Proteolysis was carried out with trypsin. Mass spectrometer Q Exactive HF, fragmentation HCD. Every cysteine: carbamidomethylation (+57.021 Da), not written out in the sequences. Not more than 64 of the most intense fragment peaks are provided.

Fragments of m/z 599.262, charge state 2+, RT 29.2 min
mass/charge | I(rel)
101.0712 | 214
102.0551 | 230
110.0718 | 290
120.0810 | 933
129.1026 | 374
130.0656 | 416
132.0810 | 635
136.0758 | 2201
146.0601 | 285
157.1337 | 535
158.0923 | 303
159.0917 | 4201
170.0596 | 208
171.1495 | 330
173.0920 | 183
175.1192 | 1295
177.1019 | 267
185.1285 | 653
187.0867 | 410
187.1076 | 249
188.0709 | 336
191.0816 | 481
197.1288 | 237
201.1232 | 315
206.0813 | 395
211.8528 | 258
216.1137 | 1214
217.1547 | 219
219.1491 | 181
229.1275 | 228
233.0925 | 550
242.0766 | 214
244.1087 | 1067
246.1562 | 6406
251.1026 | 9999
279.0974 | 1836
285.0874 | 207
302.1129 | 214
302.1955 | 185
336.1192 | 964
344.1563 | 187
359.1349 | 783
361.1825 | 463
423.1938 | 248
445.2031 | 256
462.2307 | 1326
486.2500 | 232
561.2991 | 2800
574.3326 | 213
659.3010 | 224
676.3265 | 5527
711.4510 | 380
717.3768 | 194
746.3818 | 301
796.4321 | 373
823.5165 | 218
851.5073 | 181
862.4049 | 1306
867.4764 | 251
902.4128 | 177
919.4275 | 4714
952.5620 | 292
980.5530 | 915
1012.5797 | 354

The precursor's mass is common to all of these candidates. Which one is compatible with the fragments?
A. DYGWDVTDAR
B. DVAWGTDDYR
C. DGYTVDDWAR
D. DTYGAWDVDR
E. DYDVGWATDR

DYGWDVTDAR (A). Matched b and y fragment ions: 10 for A, 1 for B, 4 for C, 1 for D and 4 for E.

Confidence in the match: secure, 99%
Ion assignments: imm Y (136.0758); y1-NH3 (158.0923); imm W (159.0917); y1 (175.1192); internal VT (201.1232); internal GW-CO (216.1137); y2-NH3 (229.1275); internal GW (244.1087); y2 (246.1562); a2 (251.1026); b2 (279.0974); internal WD (302.1129); b3 (336.1192); y3-NH3 (344.1563); internal GWD (359.1349); y3 (361.1825); y7-NH3++ (423.1938); y4-NH3 (445.2031); y4 (462.2307); y5 (561.2991); y6-NH3 (659.3010); y6 (676.3265); y7 (862.4049); y8 (919.4275)